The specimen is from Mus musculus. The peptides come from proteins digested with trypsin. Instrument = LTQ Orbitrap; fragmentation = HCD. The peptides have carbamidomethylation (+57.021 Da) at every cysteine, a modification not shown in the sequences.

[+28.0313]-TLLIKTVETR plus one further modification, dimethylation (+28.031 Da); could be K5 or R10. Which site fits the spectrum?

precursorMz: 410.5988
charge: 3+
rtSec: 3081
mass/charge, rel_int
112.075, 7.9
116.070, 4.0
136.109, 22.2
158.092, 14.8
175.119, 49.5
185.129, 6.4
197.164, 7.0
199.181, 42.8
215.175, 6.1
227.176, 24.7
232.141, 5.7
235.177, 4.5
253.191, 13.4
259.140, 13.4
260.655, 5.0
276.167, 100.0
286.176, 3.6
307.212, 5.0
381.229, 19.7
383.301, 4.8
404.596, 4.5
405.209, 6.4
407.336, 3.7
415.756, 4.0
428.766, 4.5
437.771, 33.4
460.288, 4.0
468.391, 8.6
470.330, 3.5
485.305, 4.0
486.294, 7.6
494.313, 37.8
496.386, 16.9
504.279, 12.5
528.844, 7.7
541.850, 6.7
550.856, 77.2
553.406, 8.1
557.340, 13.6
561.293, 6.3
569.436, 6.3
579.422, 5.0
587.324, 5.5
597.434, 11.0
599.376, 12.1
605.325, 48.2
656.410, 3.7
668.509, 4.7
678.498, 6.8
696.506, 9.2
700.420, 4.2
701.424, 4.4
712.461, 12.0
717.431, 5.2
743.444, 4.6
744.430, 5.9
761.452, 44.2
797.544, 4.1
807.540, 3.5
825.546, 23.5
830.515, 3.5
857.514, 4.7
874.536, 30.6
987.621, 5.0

On the basis of y1 at 175.119, y2 at 276.167 and y5 at 605.325, the site that fits is K5, not R10. Site: K5. Peptide: [+28.0313]-TLLIK[+28.0313]TVETR.

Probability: 0.90
Interpreted peaks: y1 (175.119); y2 (276.167); y3 (405.209); y4 (504.279); y5 (605.325); y6 (761.452); y6²⁺ (381.229); y7 (874.536); y7²⁺ (437.771); y8 (987.621); y8²⁺ (494.313); y9²⁺ (550.856); y1-NH3 (158.092); y2-NH3 (259.140); y6-H2O (743.444); y6-NH3 (744.430); y7-NH3 (857.514); y7-H2O²⁺ (428.766); y8-H2O²⁺ (485.305); y9-H2O²⁺ (541.850); a2 (215.175); precursor-H2O³⁺ (404.596); internal LL-CO (199.181); internal LL (227.176); internal LIK[+28.0313] (383.301); internal IK[+28.0313]TV (470.330); internal K[+28.0313]TVE (486.294); internal LLIK[+28.0313] (496.386)